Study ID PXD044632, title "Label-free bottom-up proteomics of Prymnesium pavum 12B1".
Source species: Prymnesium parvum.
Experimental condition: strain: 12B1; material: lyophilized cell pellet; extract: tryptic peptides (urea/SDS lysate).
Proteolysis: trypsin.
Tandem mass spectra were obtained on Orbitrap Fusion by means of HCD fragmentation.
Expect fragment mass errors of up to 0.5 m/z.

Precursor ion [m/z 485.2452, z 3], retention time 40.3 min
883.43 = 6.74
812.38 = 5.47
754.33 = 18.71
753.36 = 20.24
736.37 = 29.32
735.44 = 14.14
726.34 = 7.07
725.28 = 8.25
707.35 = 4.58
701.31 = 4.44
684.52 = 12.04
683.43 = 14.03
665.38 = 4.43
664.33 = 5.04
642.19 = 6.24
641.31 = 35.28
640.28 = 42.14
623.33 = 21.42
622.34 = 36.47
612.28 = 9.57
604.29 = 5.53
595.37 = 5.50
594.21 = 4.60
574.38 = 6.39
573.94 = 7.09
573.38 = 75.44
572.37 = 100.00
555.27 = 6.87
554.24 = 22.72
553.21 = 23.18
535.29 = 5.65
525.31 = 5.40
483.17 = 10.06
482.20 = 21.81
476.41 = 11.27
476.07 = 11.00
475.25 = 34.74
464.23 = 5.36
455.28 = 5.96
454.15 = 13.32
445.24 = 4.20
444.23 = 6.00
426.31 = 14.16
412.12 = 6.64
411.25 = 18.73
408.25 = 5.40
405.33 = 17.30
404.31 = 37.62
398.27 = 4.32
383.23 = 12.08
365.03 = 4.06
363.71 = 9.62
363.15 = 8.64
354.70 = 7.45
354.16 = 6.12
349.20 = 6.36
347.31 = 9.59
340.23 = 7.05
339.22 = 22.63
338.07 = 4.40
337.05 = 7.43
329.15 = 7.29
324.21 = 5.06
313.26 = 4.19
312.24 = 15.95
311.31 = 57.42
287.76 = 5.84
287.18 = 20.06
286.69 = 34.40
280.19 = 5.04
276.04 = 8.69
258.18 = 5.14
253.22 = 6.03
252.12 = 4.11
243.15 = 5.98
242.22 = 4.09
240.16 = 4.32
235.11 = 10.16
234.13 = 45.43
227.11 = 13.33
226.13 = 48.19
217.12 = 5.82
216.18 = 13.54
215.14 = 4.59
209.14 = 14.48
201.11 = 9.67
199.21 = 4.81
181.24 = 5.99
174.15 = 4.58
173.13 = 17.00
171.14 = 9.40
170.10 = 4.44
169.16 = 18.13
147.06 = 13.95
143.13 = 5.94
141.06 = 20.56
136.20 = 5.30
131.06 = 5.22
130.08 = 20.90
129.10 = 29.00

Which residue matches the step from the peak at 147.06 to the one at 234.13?
The spacing comes out at 87.07. That corresponds to serine (S), residue mass 87.03.

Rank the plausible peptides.
GTDHAASLEPAGLSK (prob. 0.99)

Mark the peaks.
y1 at 147.06, y2 at 234.13, y3 at 347.31, y4 at 404.31, y5 at 475.25, y6 at 572.37, y6 2+ at 286.69, y7 at 701.31, b4 at 411.25, b5 at 482.20, b6 at 553.21, b7 at 640.28, b8 at 753.36, y1-H2O at 129.10, y2-H2O at 216.18, y7-H2O at 683.43, b2-H2O at 141.06, b5-H2O at 464.23, b4 iso1 at 412.12, y5 iso1 at 476.07

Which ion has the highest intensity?
Peak m/z 572.37 -> y6: the last 6 residues (PAGLSK), charge 1+.

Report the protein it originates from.
PseI/NeuA/B-like domain-containing protein (AB1Y20_020291, A0AB34JWN8), residues 256 to 270; number of other genes with the same peptide: 1.